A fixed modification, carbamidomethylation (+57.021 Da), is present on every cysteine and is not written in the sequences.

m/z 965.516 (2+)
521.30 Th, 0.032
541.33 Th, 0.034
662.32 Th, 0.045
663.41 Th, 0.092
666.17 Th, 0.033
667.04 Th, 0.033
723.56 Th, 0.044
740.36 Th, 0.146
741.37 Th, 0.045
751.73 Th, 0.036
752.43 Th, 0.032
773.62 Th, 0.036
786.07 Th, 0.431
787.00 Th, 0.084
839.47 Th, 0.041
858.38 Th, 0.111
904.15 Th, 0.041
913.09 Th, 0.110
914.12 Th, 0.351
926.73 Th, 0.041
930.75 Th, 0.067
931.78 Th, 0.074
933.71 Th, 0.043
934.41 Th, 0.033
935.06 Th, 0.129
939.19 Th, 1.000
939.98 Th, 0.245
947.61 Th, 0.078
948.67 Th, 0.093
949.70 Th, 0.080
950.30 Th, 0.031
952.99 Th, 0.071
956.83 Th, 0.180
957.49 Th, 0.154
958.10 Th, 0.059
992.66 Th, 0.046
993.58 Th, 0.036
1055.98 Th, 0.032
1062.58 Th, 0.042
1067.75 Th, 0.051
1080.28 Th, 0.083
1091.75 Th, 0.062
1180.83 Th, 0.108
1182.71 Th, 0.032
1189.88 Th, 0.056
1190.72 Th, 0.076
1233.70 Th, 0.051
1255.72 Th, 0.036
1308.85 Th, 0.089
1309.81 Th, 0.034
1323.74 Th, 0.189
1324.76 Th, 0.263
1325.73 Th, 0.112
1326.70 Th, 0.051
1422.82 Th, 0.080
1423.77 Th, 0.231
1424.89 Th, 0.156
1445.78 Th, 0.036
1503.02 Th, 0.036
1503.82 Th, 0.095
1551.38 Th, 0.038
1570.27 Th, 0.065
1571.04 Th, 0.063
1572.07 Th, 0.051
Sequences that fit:
- NTLVGHQLEVVSLNHNR (90%)
Elemental formula: C82H136N28O26
Bond coverage: 9 of 16
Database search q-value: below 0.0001
Identified fragments:
956.83  precursor-H2O²⁺
957.49  precursor-NH3²⁺
740.36  y6
858.38  y15²⁺
1180.83  y10
1308.85  y11
1190.72  b11
1091.75  b10
1067.75  y9
992.66  b9
741.37  y6 13C
839.47  y7
993.58  b9 13C
1445.78  y12
1503.02  y13
1309.81  y11 13C

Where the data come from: Organism: Eubacterium limosum. Conditions of this sample: strain: ATCC 8486; material: cells; medium: defined medium with 50 mM proline betaine; treatment: growth substrate proline betaine. Enzyme: trypsin. Instrument for these spectra: Orbitrap Fusion. Low-resolution MS/MS; allow 0.5 m/z on fragment masses.